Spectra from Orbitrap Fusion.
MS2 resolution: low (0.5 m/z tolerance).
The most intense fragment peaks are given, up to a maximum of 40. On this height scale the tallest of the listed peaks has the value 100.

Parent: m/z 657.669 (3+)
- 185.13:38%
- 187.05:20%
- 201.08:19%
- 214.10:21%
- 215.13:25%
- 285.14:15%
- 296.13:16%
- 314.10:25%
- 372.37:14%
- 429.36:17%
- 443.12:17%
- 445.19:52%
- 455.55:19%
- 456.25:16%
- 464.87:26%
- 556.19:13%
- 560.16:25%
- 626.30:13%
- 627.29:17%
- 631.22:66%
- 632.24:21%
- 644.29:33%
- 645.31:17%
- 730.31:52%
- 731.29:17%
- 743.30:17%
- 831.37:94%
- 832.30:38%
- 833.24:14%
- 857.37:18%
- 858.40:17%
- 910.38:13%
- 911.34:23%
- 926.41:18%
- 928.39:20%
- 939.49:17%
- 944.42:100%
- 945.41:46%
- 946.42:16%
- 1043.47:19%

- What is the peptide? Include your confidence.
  {"QMAEIAVNAVLTVADMER[Label:13C(6)15N(4)]": "99%"}

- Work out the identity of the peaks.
  y1 (185.13), y2 (314.10), y3 (445.19), y4 (560.16), y5 (631.22), y6 (730.31), y7 (831.37), y8 (944.42), y9 (1043.47), b6 (644.29), b7 (743.30), b8 (857.37), b8++ (429.36), b9 (928.39), b9++ (464.87), y2-H2O (296.13), y8-H2O (926.41), b4-NH3 (443.12), b5-NH3 (556.19), b6-H2O (626.30), b6-NH3 (627.29), b9-H2O (910.38), b9-NH3 (911.34), y5 isotope (632.24), b6 isotope (645.31), y6 isotope (731.29), y7 isotope (832.30), y8 isotope (945.41)

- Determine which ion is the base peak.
  Ion: y8. m/z: 944.42. Corresponds to the last 8 residues (LTVADMER), charge 1+.

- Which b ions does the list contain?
  b6, b7, b8 and b9.

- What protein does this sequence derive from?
  T-complex protein 1 subunit epsilon (CCT5, P48643), residues 184 to 201.